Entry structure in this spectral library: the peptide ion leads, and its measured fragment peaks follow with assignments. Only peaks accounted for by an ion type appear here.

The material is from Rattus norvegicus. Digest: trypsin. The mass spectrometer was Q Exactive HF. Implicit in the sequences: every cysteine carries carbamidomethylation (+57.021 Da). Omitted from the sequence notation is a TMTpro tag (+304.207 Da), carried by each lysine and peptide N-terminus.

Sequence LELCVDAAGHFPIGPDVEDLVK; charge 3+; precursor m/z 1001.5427
110.071: 88% = imm. H
120.081: 7% = imm. F
257.140: 5% = internal-HF-CO
285.135: 6% = internal-HF
305.215: 7% = whole tag
418.299: 13% = b1
451.320: 46% = y1
480.246: 5% = internal-PIGPD
547.341: 14% = b2
550.389: 21% = y2
660.425: 18% = b3
663.473: 25% = y3
778.501: 18% = y4
820.456: 27% = b4
907.543: 20% = y5
919.525: 19% = b5
1006.611: 16% = y6
1034.550: 50% = b6
1105.589: 33% = b7
1176.627: 42% = b8
1218.692: 24% = y8
1233.648: 100% = b9
1275.714: 41% = y9
1342.711: 77% = a10
1370.706: 92% = b10
1388.798: 6% = y10
1467.843: 4% = y11-H2O
1485.849: 79% = y11
1489.780: 37% = a11
1499.762: 6% = b11-H2O
1517.775: 59% = b11
1614.825: 7% = b12
1632.919: 17% = y12
1699.912: 5% = a13
1727.911: 14% = b13
1784.927: 7% = b14
1997.013: 7% = b16
2340.151: 8% = b19
3002.623: 26% = p
Confidence: very high, 99%

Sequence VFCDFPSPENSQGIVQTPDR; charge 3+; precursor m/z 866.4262
120.081: 47% = imm. F
157.097: 7% = internal-PS-CO
167.081: 4% = internal-PS-H2O
175.119: 17% = y1
185.092: 6% = internal-PS
199.108: 7% = internal-TP
227.103: 12% = internal-PE
276.065: 3% = internal-CD
305.214: 6% = whole tag
341.145: 10% = internal-PEN
370.172: 6% = y3-NH3
376.288: 5% = a1
387.199: 19% = y3
404.283: 27% = b1
411.188: 2% = internal-PSPE
423.134: 4% = internal-FCD
428.177: 6% = internal-SPEN
488.246: 16% = y4
551.351: 17% = b2
556.237: 3% = internal-PENSQ
599.277: 3% = y5-NH3
613.259: 3% = internal-PENSQG
616.305: 18% = y5
698.347: 3% = y6-NH3
711.382: 9% = b3
715.374: 38% = y6
826.409: 100% = b4
828.459: 9% = y7
885.478: 46% = y8
945.482: 20% = a5
973.477: 66% = b5
996.511: 5% = y9-NH3
1013.538: 15% = y9
1070.531: 4% = b6
1100.570: 20% = y10
1129.568: 7% = a7
1139.551: 8% = b7-H2O
1157.562: 28% = b7
1197.587: 6% = y11-NH3
1214.612: 21% = y11
1326.633: 3% = y12-NH3
1343.656: 8% = y12
1383.658: 4% = b9
1423.682: 11% = y13-NH3
1440.708: 37% = y13
1527.740: 9% = y14
1606.774: 3% = y15-H2O
1624.793: 12% = y15
1769.815: 4% = b13
Confidence: very high, 99%